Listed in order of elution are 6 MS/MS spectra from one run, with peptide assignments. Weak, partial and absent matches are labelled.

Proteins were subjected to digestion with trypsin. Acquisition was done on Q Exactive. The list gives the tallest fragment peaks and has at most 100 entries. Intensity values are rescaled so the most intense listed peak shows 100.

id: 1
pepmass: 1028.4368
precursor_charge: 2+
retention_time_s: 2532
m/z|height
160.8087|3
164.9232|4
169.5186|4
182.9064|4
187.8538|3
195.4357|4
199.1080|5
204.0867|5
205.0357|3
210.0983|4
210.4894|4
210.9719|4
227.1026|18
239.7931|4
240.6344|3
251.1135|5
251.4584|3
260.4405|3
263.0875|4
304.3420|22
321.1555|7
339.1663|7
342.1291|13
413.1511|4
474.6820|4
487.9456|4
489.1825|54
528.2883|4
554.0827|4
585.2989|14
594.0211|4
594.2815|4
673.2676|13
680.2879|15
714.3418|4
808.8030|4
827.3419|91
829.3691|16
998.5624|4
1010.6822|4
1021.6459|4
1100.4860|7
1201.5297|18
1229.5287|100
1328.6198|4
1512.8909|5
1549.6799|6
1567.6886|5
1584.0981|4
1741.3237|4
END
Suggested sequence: REIADEDAEAEPGPSPEDE
ID confidence: 0.90
Other contenders: none
Modifications: none
Monoisotopic mass: 2054.8553 Da
Intensity explained: 70%
Cleavages seen: 8 of 18
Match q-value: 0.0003
Measured neutral mass: 2054.859 Da
Peaks accounted for: 199.11 internal EP-28, 227.10 internal EP, 263.09 y2, 339.17 internal PGPS, 342.13 internal PED, 489.18 y4, 585.30 b5, 673.27 y6, 714.34 b6, 827.34 y8, 829.37 b7, 1100.49 b10, 1201.53 a11, 1229.53 b11, 1549.68 b15-18, 1567.69 b15

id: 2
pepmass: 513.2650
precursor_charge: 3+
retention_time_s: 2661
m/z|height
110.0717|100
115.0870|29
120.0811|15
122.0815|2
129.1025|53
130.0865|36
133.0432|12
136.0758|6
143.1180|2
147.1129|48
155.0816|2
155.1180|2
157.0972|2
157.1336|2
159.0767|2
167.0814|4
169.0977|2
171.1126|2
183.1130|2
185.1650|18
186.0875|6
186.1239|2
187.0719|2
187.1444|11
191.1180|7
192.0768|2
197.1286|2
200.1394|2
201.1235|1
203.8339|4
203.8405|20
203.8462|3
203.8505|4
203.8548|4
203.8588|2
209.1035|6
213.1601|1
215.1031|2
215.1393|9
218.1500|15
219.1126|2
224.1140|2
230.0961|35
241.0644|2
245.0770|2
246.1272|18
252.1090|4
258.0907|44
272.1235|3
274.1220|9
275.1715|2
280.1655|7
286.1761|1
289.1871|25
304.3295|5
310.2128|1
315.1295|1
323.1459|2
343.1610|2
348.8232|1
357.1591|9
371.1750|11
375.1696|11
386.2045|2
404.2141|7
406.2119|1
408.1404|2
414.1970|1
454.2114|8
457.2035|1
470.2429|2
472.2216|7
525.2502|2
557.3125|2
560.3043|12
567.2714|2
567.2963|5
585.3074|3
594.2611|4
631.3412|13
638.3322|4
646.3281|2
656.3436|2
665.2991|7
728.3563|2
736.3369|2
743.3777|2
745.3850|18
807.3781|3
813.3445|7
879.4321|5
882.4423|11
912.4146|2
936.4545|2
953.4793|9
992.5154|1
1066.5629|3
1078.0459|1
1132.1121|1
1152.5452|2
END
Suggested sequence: PC[+57.0215]LTIAHNAGVDAAK
ID confidence: 0.99
Other contenders: none
Modifications: carbamidomethylation on C2
Monoisotopic mass: 1536.7719 Da
Intensity explained: 74%
Cleavages seen: 12 of 14
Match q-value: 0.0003
Measured neutral mass: 1536.773 Da
Peaks accounted for: 110.07 immonium H, 129.10 y1-18, 130.09 y1-17, 133.04 immonium C(cam), 147.11 y1, 157.10 internal GV, 159.08 internal DA-28, 186.09 internal NA, 187.07 internal DA, 187.14 internal LT-28, 197.13 internal LT-18, 200.14 y2-18, 201.12 y2-17, 209.10 internal AH, 215.10 internal VD, 215.14 internal LT, 218.15 y2, 224.11 internal HN-28, 230.10 a2, 246.13 internal C[+57.0215]L-28, 252.11 internal HN, 258.09 b2, 272.12 internal GVD, 274.12 internal C[+57.0215]L, 286.18 internal TIA, 289.19 y3, 323.15 internal AHN, 343.16 internal AGVD, 357.16 internal C[+57.0215]LT-18, 371.18 b3, 375.17 internal C[+57.0215]LT, 386.20 y4-18, 404.21 y4, 454.21 b4-18, 472.22 b4, 557.31 a5, 560.30 y6, 567.30 b5-18, 585.31 b5, 631.34 y7, 638.33 b6-18, 656.34 b6, 728.36 y8-17, 745.39 y8, 882.44 y9, 936.45 y10-17, 953.48 y10, 1066.56 y11

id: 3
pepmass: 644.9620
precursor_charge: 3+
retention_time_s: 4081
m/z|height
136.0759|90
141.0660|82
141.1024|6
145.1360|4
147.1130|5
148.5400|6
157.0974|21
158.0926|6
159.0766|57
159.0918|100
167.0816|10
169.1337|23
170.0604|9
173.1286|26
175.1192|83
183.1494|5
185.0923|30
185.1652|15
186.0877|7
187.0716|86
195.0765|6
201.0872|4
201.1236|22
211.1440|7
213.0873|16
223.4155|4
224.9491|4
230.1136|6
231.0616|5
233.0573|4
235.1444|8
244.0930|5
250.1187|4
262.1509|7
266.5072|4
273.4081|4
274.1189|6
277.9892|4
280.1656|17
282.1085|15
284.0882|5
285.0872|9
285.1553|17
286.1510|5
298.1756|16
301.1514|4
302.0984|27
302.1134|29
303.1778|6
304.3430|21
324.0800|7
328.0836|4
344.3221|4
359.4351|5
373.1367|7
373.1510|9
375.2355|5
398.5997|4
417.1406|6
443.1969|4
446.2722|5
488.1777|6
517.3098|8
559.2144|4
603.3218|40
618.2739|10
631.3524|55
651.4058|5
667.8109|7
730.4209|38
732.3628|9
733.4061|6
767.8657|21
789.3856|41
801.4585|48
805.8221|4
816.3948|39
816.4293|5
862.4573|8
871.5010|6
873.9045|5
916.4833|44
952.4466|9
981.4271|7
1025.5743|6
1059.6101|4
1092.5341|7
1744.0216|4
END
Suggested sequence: no confident match
Measured neutral mass: 1931.864 Da

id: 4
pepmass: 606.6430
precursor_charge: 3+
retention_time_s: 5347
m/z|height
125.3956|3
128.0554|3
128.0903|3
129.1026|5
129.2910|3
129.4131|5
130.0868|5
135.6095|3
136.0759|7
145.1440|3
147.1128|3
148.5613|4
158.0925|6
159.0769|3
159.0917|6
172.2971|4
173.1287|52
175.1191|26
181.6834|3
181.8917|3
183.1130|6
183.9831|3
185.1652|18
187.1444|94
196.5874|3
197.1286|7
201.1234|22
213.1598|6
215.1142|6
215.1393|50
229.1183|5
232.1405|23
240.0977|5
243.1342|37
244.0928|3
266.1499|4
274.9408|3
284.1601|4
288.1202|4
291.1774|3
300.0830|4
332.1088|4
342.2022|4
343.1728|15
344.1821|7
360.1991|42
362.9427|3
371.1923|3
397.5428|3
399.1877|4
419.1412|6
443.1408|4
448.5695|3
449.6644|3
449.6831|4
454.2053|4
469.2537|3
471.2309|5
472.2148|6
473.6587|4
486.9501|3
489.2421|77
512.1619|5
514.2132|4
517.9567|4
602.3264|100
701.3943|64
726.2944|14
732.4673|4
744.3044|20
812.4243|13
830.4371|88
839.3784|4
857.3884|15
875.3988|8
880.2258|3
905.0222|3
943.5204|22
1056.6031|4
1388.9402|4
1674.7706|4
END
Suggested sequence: no confident match
Measured neutral mass: 1816.907 Da

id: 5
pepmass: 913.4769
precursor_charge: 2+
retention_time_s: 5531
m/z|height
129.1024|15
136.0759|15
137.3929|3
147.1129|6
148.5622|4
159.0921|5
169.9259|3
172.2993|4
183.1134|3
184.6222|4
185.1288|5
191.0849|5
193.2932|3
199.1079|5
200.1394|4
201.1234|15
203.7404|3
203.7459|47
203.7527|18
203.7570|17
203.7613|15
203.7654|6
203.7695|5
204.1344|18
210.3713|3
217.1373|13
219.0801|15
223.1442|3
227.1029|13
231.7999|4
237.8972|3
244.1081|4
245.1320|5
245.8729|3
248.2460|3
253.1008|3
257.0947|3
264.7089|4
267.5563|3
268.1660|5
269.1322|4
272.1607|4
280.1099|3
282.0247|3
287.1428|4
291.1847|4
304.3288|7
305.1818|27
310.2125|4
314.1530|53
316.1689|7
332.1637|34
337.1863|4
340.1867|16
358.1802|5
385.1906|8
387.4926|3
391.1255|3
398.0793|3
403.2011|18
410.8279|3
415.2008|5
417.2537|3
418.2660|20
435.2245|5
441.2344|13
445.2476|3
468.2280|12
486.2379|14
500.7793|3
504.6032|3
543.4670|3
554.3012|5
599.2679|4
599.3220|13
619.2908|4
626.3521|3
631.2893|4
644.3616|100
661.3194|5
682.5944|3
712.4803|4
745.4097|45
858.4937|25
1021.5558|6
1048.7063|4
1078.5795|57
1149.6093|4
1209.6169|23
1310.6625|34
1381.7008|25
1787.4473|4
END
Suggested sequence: ISMLATMGYITPEITGK
ID confidence: 0.85
Other contenders: IAM[+15.9949]LATMGYITPEITGK (0.15)
More than one sequence is compatible with the scan.
Modifications: none
Monoisotopic mass: 1824.9365 Da
Intensity explained: 68%
Cleavages seen: 14 of 16
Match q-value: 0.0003
Measured neutral mass: 1824.939 Da
Peaks accounted for (first sequence): 129.10 y1-18, 136.08 immonium Y, 147.11 y1, 183.11 b2-18, 185.13 internal LA, 191.08 internal SM-28, 199.11 internal TP, 201.12 b2, 204.13 y2, 217.14 internal ML-28, 219.08 internal SM, 227.10 internal PE, 245.13 internal ML, 272.16 internal ITG, 305.18 y3, 314.15 b3-18, 316.17 internal MLA, 332.16 b3, 340.19 internal PEI, 403.20 internal SMLA, 417.25 a4, 418.27 y4, 435.22 internal GYIT, 441.23 internal ITPE, 445.25 b4, 599.32 b6-18, 626.35 y6-18, 644.36 y6, 745.41 y7, 858.49 y8, 1021.56 y9, 1078.58 y10, 1209.62 y11, 1310.66 y12, 1381.70 y13

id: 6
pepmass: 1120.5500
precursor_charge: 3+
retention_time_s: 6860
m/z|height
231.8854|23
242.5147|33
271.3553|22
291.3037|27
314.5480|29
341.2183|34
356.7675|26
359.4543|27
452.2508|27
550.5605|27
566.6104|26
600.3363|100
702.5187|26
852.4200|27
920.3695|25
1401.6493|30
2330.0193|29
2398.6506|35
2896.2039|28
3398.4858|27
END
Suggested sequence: LLNLGAYQSWLQDN[+0.9840]LVQAEYWHDPLNEK as its M+1 isotope
ID confidence: 0.35
Other contenders: LLNLGAYQSWLQ[+0.9840]DNLVQAEYWHDPLNEK as its M+1 isotope (0.10); LLNLGAYQ[+0.9840]SWLQDNLVQAEYWHDPLNEK as its M+1 isotope (0.10); LLNLGAYQSWLQDNLVQ[+0.9840]AEYWHDPLNEK as its M+1 isotope (0.05)
Measured neutral mass: 3358.628 Da (M+1 peak)
Peaks accounted for (first sequence): 341.22 b3, 600.34 y5, 852.42 y7, 1401.65 y11